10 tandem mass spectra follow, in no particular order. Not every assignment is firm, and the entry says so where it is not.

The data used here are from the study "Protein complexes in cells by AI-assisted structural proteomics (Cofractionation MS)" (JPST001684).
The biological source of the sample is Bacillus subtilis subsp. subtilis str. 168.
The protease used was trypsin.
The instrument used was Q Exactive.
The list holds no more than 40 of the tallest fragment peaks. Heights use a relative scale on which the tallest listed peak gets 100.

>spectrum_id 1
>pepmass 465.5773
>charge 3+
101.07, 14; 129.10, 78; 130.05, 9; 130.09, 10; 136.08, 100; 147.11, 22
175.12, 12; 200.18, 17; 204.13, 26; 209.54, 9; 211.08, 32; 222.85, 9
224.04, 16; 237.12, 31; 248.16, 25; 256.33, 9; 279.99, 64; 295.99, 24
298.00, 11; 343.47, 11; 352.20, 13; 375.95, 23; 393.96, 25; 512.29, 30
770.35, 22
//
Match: KPASQLTYEETK
Assignment confidence: high
Other contenders: n/a
Theoretical neutral mass: 1393.7089 Da
Fragment assignments: Imm-Q 101.07, y1-H2O 129.10, y1-NH3 130.09, Imm-Y 136.08, y1 147.11, y2 248.16, b5 512.29, y6 770.35

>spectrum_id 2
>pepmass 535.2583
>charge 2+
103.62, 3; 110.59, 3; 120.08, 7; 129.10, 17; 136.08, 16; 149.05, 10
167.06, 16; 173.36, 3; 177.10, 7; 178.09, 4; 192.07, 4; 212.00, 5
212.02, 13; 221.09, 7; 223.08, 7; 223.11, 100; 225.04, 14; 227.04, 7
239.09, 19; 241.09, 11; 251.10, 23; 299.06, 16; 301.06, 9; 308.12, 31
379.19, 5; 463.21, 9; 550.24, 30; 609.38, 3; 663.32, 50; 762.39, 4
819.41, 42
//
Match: SYGVLSNC[+71.0371]R
Assignment confidence: high
Other contenders: n/a
Fragment assignments: Imm-Y 136.08, a2 223.11, b2 251.10, b3 308.12, y3 463.21, y4 550.24, y5 663.32, y6 762.39, y7 819.41

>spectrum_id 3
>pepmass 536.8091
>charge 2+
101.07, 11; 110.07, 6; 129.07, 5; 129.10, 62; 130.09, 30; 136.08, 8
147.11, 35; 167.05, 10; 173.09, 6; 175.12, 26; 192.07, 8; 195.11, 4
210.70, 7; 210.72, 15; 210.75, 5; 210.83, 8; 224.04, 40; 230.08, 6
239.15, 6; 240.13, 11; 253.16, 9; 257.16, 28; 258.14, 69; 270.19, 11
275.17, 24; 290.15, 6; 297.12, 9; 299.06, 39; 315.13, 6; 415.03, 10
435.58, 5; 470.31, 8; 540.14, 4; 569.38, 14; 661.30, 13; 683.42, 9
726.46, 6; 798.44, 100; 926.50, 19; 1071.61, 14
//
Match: LRVTVNDQK
Assignment confidence: very high
Other contenders: n/a
Theoretical neutral mass: 1071.6037 Da
Fragment assignments: Imm-Q 101.07, y1-H2O 129.10, y1-NH3 130.09, y1 147.11, ND internal 230.08, b2-NH3 253.16, y2-H2O 257.16, y2-NH3 258.14, b2 270.19, y2 275.17, b4 470.31, b5 569.38, b6 683.42, b7 798.44, b8 926.50

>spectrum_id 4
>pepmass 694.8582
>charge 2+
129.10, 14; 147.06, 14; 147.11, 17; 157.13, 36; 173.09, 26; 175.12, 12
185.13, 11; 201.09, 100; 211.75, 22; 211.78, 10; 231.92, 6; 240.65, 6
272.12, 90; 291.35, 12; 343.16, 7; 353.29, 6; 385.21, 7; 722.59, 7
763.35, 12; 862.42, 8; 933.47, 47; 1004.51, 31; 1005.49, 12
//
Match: AEAIAAVC[+71.0371]DDVLK
Assignment confidence: high
Other contenders: n/a
Fragment assignments: y1-H2O 129.10, y1 147.11, AI-CO internal 157.13, a2 173.09, AI internal 185.13, b2 201.09, b3 272.12, b4 385.21, y6 763.35, y7 862.42, y8 933.47, y9 1004.51

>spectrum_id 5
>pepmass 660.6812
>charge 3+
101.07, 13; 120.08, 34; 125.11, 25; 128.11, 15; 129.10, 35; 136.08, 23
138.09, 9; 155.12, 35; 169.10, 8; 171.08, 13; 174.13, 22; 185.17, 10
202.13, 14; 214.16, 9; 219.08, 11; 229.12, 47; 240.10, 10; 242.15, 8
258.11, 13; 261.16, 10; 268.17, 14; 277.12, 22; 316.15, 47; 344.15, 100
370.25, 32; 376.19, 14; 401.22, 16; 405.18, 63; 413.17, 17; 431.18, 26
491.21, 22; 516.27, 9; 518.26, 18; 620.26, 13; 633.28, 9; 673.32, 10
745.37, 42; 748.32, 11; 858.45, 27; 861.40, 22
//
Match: DMPAVLPEGLVIGC[+71.0371]IPER
Assignment confidence: low
Other contenders: n/a
Fragment assignments: a2 219.08, y3 401.22, y6 745.37, y7 858.45

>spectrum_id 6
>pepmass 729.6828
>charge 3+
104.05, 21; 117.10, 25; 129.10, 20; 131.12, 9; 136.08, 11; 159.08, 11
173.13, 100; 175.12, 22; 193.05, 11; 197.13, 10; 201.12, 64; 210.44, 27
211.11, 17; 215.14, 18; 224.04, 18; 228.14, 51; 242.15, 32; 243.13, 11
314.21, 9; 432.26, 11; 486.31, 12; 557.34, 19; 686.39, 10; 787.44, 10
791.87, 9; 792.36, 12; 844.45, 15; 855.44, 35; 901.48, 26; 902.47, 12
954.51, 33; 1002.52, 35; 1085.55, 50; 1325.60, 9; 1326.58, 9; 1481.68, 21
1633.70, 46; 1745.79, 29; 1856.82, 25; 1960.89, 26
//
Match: SIIQYTGVSDC[+71.0371]KMEEGSLR
Assignment confidence: high
Other contenders: n/a
Fragment assignments: Imm-M 104.05, Imm-Y 136.08, a2 173.13, y1 175.12, b2 201.12, b3 314.21, y4 432.26, y14++ 791.87, y11 1325.60, y13 1481.68, y15 1745.79, y16-NH3 1856.82

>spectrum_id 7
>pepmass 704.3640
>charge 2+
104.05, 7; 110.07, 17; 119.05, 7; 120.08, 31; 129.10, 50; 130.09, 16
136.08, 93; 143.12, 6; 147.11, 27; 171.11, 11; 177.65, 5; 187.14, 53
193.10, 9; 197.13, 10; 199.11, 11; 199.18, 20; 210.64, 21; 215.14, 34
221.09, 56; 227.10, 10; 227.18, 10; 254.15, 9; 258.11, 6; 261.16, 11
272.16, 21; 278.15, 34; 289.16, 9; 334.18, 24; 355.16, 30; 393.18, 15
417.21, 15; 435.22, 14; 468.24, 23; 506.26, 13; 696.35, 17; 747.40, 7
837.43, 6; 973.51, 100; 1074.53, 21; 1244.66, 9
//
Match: YGLTPEQIIDMK
Assignment confidence: very high
Other contenders: n/a
Theoretical neutral mass: 1406.7116 Da
Fragment assignments: Imm-M 104.05, y1-H2O 129.10, y1-NH3 130.09, Imm-Y 136.08, GL-CO internal 143.12, y1 147.11, GL internal 171.11, LT-CO internal 187.14, a2 193.10, LT-H2O internal 197.13, TP internal 199.11, II-CO internal 199.18, LT internal 215.14, b2 221.09, PE internal 227.10, II internal 227.18, GLT-H2O internal 254.15, EQ internal 258.11, GLT internal 272.16, y2 278.15, b3 334.18, PEQ internal 355.16, y3 393.18, b4-H2O 417.21, b4 435.22, PEQI internal 468.24, y4 506.26, PEQIID internal 696.35, y6 747.40, y8 973.51, y9 1074.53, y11 1244.66

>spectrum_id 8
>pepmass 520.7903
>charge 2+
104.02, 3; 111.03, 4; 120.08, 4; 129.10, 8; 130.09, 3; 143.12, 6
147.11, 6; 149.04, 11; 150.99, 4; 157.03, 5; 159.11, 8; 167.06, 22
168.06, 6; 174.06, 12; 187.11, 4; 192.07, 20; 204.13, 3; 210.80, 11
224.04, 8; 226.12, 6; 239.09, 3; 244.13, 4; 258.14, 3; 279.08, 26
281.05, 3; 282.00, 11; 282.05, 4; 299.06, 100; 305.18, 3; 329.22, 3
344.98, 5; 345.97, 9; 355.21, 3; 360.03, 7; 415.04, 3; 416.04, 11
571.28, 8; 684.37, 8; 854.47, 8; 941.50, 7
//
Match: VSGILSEHAK
Assignment confidence: very high
Other contenders: n/a
Theoretical neutral mass: 1039.5662 Da
Fragment assignments: y1-H2O 129.10, y1-NH3 130.09, y1 147.11, a2 159.11, b2 187.11, b3-H2O 226.12, b3 244.13, y3 355.21, y5 571.28, y6 684.37, y8 854.47, y9 941.50

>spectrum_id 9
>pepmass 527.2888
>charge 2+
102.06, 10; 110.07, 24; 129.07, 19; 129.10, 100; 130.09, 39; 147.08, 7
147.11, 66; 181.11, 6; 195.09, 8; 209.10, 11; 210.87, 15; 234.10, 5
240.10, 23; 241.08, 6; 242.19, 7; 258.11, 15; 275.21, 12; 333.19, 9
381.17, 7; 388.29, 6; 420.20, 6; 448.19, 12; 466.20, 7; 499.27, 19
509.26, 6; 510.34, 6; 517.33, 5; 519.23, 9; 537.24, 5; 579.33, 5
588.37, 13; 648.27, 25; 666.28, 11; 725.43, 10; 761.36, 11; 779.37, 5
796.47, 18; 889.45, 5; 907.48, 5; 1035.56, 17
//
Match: EQAHAELKK
Assignment confidence: very high
Other contenders: n/a
Theoretical neutral mass: 1052.5615 Da
Fragment assignments: a1 102.06, Imm-H 110.07, y1-H2O 129.10, y1-NH3 130.09, y1 147.11, AH-CO internal 181.11, AH internal 209.10, b2-H2O 240.10, b2-NH3 241.08, LK internal 242.19, b2 258.11, y2 275.21, y3 388.29, b4-H2O 448.19, b4 466.20, y4 517.33, b5-H2O 519.23, b5 537.24, y5 588.37, b6-H2O 648.27, b6 666.28, y6 725.43, b7-H2O 761.36, b7 779.37, y7 796.47, b8-H2O 889.45

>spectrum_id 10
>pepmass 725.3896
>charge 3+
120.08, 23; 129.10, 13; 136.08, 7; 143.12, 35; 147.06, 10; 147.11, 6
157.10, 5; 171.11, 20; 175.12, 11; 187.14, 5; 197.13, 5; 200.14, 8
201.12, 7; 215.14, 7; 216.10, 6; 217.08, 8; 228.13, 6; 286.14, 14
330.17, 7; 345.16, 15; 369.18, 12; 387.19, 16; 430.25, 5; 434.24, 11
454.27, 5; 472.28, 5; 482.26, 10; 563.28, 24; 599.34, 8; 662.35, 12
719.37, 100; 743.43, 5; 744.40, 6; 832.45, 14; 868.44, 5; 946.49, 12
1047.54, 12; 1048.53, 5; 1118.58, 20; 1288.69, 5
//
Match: GIDTIVLC[+71.0371]GIATNIGVESTAR
Assignment confidence: high
Other contenders: n/a
Fragment assignments: GV-CO internal 129.10, a2 143.12, GV internal 157.10, b2 171.11, y1 175.12, TI-CO internal 187.14, TI-H2O internal 197.13, NI-CO internal 200.14, TI internal 215.14, TN internal 216.10, DT internal 217.08, NI internal 228.13, b3 286.14, IDT internal 330.17, LC[+71.0371]G internal 345.16, b4-H2O 369.18, b4 387.19, y4 434.24, b5-H2O 482.26, y5 563.28, b6 599.34, y6 662.35, y7 719.37, y8 832.45, y9 946.49, y10 1047.54, y11 1118.58, y13 1288.69